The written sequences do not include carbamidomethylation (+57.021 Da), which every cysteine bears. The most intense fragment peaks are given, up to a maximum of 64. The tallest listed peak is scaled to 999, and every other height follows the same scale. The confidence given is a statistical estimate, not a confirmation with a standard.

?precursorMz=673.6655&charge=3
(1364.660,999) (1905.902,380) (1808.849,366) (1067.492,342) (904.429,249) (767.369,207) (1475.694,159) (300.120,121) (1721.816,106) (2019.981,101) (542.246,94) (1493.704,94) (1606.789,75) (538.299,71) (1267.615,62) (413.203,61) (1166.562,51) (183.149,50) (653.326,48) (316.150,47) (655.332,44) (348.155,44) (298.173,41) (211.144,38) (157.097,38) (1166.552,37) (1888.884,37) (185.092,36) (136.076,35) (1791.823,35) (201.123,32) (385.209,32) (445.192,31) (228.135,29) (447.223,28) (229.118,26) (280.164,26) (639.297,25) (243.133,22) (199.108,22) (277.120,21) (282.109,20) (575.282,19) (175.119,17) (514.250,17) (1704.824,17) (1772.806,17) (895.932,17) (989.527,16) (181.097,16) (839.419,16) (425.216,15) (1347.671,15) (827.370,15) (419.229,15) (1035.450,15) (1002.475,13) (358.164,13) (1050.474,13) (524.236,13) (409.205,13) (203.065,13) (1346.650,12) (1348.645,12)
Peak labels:
1364.66  y11
1905.90  y16
1808.85  y15
1067.49  y8
904.43  y7
767.37  y6
1475.69  y12-18
300.12  internal-PSD
1721.82  y14
542.25  internal-PSDLE
1493.70  y12
1606.79  y13
538.30  y4
1267.62  y10
413.20  b4
1166.56  y9
183.15  a2
653.33  y5
316.15  internal-SDL
655.33  b6
298.17  b3
211.14  b2
157.10  internal-PS-28
1888.88  y16-17
185.09  internal-PS
136.08  Y immonium
1791.82  y15-17
201.12  internal-TV
385.21  a4
445.19  internal-SDLE
229.12  internal-DL
280.16  b3-18
639.30  internal-PSDLEP
243.13  internal-LE
199.11  internal-PT
282.11  internal-PSD-18
175.12  y1
181.10  internal-PT-18
425.22  y3
358.16  internal-DLE
1050.47  y8-17
203.07  internal-SD
1346.65  y11-18
1348.65  b12-18
Sequence: LPSDLEPTVYHNDLYSR - very high, 99%
Modified residues: none
Calculated monoisotopic mass: 2017.9745 Da
Error: +0.1 ppm
Intensity explained: 90%
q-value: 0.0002
Measured neutral mass: 2017.975 Da
Order not shown by the fragments: Y15-S16

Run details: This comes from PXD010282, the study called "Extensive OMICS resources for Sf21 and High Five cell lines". Species in the dataset: Spodoptera frugiperda and Trichoplusia ni. The digest was prepared with trypsin. The software merged each recognised isotope cluster into one peak at charge 1.